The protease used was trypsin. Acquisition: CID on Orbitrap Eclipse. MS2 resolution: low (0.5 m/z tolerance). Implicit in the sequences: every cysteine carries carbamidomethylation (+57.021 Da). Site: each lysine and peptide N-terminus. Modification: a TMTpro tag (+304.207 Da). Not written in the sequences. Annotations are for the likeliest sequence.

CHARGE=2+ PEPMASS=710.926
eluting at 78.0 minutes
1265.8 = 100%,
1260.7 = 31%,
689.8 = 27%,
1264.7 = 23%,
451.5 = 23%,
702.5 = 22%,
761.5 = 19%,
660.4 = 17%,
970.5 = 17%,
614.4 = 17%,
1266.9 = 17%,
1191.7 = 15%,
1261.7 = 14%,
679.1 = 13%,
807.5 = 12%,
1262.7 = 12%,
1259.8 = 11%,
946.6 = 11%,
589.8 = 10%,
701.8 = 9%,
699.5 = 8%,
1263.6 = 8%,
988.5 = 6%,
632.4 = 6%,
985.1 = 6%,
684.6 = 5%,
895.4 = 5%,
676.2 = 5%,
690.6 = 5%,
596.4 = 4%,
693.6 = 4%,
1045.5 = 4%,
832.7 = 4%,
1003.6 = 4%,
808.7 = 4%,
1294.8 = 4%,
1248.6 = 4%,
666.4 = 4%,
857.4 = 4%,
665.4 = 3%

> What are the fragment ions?
| m/z | ion |
|---|---|
| 451.5 | y1 |
| 596.4 | y2-H2O |
| 614.4 | y2 |
| 632.4 | a4 |
| 660.4 | b4 |
| 701.8 | parent-H2O²⁺ |
| 761.5 | y3 |
| 807.5 | b5 |
| 808.7 | b5 isotope |
| 832.7 | y4 |
| 946.6 | y5 |
| 970.5 | b6 |

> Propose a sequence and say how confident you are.
GLNAFYK
Confidence: 99%
Competing matches: none close

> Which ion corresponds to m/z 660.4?
The annotation at m/z 660.4 is b4, which stands for the first 4 residues (GLNA), charge 1+.

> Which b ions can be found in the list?
b4, b5 and b6.

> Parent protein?
Solute carrier family 25 member 3 (Slc25a3, Q8VEM8), residues 207 to 213.

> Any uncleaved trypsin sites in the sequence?
No missed sites.